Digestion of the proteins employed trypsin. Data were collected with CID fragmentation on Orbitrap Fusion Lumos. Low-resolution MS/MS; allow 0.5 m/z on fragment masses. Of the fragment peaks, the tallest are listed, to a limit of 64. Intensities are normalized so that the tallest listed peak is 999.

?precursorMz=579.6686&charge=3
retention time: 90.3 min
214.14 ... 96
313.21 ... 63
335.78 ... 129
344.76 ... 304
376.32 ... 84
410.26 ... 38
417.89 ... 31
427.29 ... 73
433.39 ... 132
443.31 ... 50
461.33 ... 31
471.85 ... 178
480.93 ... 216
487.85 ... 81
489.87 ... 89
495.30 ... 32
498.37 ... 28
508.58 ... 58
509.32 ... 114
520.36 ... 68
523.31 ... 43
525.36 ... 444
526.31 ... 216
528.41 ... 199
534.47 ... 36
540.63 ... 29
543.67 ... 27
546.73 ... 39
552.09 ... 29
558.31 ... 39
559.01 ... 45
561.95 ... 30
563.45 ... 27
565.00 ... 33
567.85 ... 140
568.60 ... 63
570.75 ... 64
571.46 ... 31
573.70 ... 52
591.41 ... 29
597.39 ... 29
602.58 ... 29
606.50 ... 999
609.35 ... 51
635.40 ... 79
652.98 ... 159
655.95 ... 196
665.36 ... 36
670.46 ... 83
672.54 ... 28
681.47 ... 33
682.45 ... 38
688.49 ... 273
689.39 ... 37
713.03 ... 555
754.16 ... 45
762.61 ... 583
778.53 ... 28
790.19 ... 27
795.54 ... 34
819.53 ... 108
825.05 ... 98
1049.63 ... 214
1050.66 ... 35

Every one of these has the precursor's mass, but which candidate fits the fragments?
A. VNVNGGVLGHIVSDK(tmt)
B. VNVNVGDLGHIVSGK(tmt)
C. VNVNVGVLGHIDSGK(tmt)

Candidate C: VNVNVGVLGHIDSGK(tmt). Matching the b and y ions to the spectrum gives 10 for A, 15 for B and 23 for C.

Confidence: 0.99
Fragment annotation: b(2) = 214.14, b(3) = 313.21, y(1) = 376.32, b(4)-NH3 = 410.26, b(4) = 427.29, y(2) = 433.39, y(6)++ = 443.31, y(7)++ = 471.85, b(10)++ = 495.30, a(5) = 498.37, b(5)-NH3 = 509.32, y(3) = 520.36, y(8)++ = 528.41, b(11)++ = 552.09, y(10)++ = 606.50, b(12)++ = 609.35, y(4) = 635.40, b(13)++ = 652.98, y(11)++ = 655.95, b(7)-NH3 = 665.36, b(14)++ = 681.47, b(7) = 682.45, y(12)++ = 713.03, y(13)++ = 762.61, b(8)-NH3 = 778.53, b(8) = 795.54, y(14)++ = 819.53